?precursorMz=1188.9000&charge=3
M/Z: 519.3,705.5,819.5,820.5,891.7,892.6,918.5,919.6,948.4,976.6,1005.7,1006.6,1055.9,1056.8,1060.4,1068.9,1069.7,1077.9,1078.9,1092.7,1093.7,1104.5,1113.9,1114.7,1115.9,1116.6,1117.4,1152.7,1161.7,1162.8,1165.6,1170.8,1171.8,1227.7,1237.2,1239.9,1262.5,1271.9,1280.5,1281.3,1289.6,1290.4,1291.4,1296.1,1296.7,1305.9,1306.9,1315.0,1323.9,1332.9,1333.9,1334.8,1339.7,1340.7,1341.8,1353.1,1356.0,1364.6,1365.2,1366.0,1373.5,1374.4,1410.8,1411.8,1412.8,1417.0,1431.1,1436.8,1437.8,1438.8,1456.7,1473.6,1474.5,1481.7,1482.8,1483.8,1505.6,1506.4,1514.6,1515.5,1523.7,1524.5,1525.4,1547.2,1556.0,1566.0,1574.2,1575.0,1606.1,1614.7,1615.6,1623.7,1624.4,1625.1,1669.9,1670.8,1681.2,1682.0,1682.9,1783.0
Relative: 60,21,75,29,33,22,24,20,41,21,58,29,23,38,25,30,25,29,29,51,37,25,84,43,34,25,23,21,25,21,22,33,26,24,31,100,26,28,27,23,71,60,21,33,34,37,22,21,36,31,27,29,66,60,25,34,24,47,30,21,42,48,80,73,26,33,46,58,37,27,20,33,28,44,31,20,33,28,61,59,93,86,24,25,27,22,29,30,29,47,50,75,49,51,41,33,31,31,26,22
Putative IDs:
#1 YAC[Carbamidomethyl]HAAPTAGQ[Deamidated]VDIVQVLSTAAC[Carbamidomethyl]SSSVNSVTVDGK 45%
#2 YAC[Carbamidomethyl]HAAPTAGQVDIVQ[Deamidated]VLSTAAC[Carbamidomethyl]SSSVNSVTVDGK 30%
#3 YAC[Carbamidomethyl]HAAPTAGQVDIVQVLSTAAC[Carbamidomethyl]SSSVNSVTVDGK isolated at M+1 5%
#4 another sequence or form 20%
Peaks accounted for (top candidate):
- 519.3: y5
- 705.5: y7
- 819.5: y8
- 918.5: y9
- 1005.7: y10
- 1092.7: y11
- 1339.7: y13
- 1410.8: y14
- 1481.7: y15
- 1669.9: y17
- 1456.7: b14
- 1556.0: b15
- 1113.9: b22^2+
- 1237.2: b24^2+
- 1431.1: b28^2+
- 1161.7: y12-H2O
- 1271.9: b25-H2O^2+
- 1783.0: y18 or b17
- 820.5: y8 isotope
- 1006.6: y10 isotope
- 1093.7: y11 isotope
- 1162.8: y12-H2O isotope
- 1340.7: y13 isotope
- 1411.8: y14 isotope
- 1482.8: y15 isotope
- 1670.8: y17 isotope

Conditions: The sample was prepared from Chlamydomonas reinhardtii. Sample conditions: run type: fraction series; strain: UTEX 2337 (cell wall-less); material: whole cells; extract: nuclear extract (CelLytic PN kit); method: size exclusion fractionation (BioSep-SEC-s4000), Orbitrap Fusion; fraction: 34. Proteolytic enzyme: trypsin. Fragment m/z values are accurate only to about 0.5.